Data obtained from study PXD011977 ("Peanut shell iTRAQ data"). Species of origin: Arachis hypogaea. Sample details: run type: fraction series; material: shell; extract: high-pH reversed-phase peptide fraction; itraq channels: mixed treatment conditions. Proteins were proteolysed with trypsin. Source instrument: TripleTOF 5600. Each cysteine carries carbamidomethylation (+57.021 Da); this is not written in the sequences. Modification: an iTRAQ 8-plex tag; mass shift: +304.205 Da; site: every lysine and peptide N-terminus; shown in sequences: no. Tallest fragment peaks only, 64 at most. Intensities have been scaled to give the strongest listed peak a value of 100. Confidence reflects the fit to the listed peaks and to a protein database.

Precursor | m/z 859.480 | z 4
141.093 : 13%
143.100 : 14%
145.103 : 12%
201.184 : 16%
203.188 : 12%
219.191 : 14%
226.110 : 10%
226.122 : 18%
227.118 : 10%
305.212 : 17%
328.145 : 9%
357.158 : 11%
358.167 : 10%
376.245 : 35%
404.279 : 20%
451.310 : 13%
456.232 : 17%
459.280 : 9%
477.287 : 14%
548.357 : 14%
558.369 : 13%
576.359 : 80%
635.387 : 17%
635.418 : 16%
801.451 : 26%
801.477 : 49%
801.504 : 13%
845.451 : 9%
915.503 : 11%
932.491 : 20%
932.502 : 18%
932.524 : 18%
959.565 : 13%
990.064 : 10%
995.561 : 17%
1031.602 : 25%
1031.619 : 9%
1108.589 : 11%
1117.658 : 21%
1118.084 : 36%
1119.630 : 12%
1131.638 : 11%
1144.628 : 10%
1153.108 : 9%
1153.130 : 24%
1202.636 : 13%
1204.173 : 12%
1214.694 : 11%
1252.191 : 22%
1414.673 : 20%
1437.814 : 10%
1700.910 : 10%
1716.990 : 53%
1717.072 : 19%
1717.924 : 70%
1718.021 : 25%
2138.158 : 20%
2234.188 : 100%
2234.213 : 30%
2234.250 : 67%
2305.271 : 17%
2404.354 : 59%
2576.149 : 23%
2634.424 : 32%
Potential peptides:
- ATVPQMVVAPSATGINRPTYPSSKPTR, 0.90
Mods: only the fixed ones | Chemical formula: C137[13C]14H252N42[15N]2O44S | Calculated monoisotopic mass: 3433.8965 Da | Intensity explained: 34% | Cleavages seen: 9 of 26 | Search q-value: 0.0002 | Protein's organism: Arachis hypogaea | Precursor neutral mass: 3433.891 Da
Identified fragments: whole tag (305.212); internal PQM (357.158); b1 (376.245); b2-H2O (459.280); b3 (576.359); b5 (801.477); b6-NH3 (915.503); b6 (932.524); y15++ (990.064); b7 (1031.602); y18-H2O++ (1108.589); y19-NH3++ (1144.628); y19++ (1153.130); y21++ (1252.191); y10 (1437.814); y18 (2234.213); y19 (2305.271); y20 (2404.354); y22 (2634.424)